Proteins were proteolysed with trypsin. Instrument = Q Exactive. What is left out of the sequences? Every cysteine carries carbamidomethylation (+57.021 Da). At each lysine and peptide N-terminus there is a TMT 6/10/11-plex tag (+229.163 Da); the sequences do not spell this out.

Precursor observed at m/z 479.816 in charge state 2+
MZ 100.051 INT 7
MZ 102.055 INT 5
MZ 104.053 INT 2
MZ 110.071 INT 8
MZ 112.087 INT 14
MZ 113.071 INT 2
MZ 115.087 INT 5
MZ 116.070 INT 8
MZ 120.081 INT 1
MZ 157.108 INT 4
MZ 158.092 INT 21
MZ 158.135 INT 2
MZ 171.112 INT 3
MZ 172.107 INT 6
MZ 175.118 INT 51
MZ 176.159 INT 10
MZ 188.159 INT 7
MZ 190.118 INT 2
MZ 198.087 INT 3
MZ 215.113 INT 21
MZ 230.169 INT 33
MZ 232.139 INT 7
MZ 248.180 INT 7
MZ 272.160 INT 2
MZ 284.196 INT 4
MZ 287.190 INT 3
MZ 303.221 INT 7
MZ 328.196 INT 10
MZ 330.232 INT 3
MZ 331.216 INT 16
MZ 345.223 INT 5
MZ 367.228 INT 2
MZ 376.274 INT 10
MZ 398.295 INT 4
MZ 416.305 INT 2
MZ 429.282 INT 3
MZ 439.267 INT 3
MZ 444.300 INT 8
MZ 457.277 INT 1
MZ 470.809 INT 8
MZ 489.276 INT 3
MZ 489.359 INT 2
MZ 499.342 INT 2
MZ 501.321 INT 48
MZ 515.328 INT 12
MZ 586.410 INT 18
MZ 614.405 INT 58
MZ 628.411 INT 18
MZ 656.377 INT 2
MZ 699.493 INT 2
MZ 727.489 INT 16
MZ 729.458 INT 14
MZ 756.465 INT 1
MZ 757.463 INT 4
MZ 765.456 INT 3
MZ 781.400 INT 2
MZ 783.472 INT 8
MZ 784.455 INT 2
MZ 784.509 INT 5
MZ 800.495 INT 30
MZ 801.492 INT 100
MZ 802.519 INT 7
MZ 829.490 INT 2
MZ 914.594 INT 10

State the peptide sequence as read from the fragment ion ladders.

At charge 2+, a precursor m/z of 479.816 gives a neutral mass of 957.617 Da.

For the y series, read from the C-terminus and start from water plus a proton (19.018):
y1 175.118: +156.100 = R
y2 232.139: +57.021 = G
y3 345.223: +113.084 = L/I
y5 515.328: +170.105 = a gap consistent with A + V, or G + L/I
y6 628.411: +113.083 = L/I
Mass difference, last y ion to MH+: 330.21 = T with the terminal +229.16

b series, reading in from the N-terminus, initial value a proton (1.007):
b1 331.216: +330.209 = T with the terminal +229.16
b2 444.300: +113.084 = L/I
b3 501.321: +57.021 = G
b4 614.405: +113.084 = L/I
b5 727.489: +113.084 = L/I
b6 784.509: +57.020 = G
Spacing between the final b ion and MH+ minus water: 156.11 = R

Sequence matched: TLGIIGR (theoretical mass 957.617 Da). The ladders do not distinguish L from I.

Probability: 0.98
Matched peaks:
175.118 → y1
232.139 → y2
345.223 → y3
515.328 → y5
628.411 → y6
331.216 → b1
444.300 → b2
501.321 → b3
614.405 → b4
727.489 → b5
784.509 → b6
157.108 → y1-H2O
158.092 → y1-NH3
215.113 → y2-NH3
328.196 → y3-NH3
303.221 → a1
416.305 → a2
586.410 → a4
699.493 → a5
470.809 → parent-H2O 2+
171.112 → int LG
284.196 → int LGI
112.087 → Imm-R-NH3
230.169 → whole tag